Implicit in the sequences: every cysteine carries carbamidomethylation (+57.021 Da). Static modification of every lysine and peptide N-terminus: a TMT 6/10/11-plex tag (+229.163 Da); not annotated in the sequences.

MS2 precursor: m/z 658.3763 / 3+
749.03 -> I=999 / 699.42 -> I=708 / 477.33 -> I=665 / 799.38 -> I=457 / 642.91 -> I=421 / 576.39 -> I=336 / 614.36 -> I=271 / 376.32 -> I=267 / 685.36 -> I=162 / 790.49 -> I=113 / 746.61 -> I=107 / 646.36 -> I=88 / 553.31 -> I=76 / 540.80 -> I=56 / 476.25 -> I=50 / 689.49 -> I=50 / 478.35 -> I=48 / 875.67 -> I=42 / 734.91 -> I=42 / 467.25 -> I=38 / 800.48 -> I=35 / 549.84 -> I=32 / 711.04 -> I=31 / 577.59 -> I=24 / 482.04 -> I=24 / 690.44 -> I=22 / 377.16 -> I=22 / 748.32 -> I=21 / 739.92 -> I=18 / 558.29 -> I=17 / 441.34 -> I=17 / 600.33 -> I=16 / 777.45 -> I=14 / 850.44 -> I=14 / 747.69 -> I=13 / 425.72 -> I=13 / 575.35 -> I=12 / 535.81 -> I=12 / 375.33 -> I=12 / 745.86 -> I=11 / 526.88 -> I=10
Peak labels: 376.32 (y1+ +K) | 477.33 (y2+ +T) | 576.39 (y3+ +V) | 689.49 (y4+ +L) | 746.61 (y5+ +G) | 875.67 (y6+ +E) | 711.04 (y11++) | 553.31 (b3+ +SHV) | 476.25 (b7++) | 549.84 (b8++ +F) | 614.36 (b9++ +E) | 642.91 (b10++ +G) | 699.42 (b11++ +L) | 749.03 (b12++ +V) | 799.38 (b13++ +T) | 467.25 (b7-H2O++) | 540.80 (b8-H2O++) | 790.49 (b13-H2O++) | 377.16 (y1+ 13C) | 478.35 (y2+ 13C) | 577.59 (y3+ 13C) | 747.69 (y5+ 13C)
Peptide matches:
#1 SHVPAETFEGLVTK (99%)
Modifications: only the fixed ones | Molecular formula: C84[13C]8H147N19[15N]2O26 | Backbone bonds with an ion: 8 of 13 | Protein: DNA repair protein RAD50 (PAPYR_561, A0ABQ8UTX3) | Residues: 141-154 | Neutral mass: 1972.107 Da | Order taken from the database: S1-V3, P4-T7

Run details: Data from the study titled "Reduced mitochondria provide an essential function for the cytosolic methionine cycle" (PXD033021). Sample from Paratrimastix pyriformis. Conditions of this sample: material: cells; tmt channels: differential centrifugation subcellular fractions (LOPIT). enzyme=trypsin. How were the spectra acquired? On Orbitrap Fusion, using CID. Fragment tolerance: 0.5 m/z.